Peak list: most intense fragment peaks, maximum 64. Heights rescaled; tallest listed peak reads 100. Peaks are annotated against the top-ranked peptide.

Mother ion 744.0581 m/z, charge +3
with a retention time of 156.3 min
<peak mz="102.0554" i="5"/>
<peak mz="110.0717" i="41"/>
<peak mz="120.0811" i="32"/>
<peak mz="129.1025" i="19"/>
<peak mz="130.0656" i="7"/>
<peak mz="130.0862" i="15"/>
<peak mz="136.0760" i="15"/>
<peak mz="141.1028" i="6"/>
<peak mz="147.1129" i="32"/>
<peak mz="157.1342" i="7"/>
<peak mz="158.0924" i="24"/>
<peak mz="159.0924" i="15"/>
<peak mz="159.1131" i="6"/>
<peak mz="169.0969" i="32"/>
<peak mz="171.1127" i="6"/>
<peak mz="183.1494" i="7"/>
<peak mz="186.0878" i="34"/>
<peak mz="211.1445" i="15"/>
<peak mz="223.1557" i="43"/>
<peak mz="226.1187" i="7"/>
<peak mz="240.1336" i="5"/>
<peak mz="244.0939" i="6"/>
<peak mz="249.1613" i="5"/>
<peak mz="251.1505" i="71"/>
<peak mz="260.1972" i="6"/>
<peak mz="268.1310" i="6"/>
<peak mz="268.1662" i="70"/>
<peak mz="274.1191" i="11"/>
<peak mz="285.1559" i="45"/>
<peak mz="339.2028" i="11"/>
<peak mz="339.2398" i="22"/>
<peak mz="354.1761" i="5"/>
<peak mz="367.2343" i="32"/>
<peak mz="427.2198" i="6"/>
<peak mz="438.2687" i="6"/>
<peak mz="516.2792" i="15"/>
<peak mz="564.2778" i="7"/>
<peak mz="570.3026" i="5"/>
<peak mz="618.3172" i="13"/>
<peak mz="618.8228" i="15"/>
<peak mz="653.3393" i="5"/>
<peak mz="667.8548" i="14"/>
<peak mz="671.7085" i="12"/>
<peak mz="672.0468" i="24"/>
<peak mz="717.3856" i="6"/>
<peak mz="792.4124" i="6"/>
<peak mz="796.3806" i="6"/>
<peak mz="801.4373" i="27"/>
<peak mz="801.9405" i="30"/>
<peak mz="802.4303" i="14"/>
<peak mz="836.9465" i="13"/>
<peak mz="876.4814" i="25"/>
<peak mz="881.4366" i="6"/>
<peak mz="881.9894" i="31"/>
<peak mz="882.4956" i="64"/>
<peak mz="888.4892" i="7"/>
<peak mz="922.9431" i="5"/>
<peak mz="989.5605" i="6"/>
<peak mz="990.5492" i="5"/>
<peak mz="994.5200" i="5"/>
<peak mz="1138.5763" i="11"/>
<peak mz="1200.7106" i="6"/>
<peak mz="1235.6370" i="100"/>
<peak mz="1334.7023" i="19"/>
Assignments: 147.1129 = y1, 516.2792 = y5, 653.3393 = y6, 881.4366 = y8, 994.5200 = y9, 1138.5763 = y11, 1235.6370 = y12, 618.3172 = y12++, 1334.7023 = y13, 667.8548 = y13++, 717.3856 = y14++, 801.4373 = y16++, 836.9465 = y17++, 186.0878 = b2, 285.1559 = b3, 129.1025 = y1-H2O, 130.0862 = y1-NH3, 268.1310 = b3-NH3, 354.1761 = b4-H2O, 158.0924 = a2, 240.1336 = internal APA, 268.1662 = internal PAV, 339.2028 = internal APAV, 367.2343 = internal PAVV, 110.0717 = H immonium, 159.0924 = W immonium, 618.8228 = y12++ M+1, 801.9405 = y16++ M+1
Proposed sequence: NAVSWAPAVVPGSLIDHPSGQK
Match probability: 99%
Could also be: none close
Error: -0.8 ppm; Intensity explained: 54%; Protein's organism: Homo sapiens; Neutral mass: 2229.152 Da

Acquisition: The sample was obtained from Homo sapiens. Fragment ions were generated by HCD.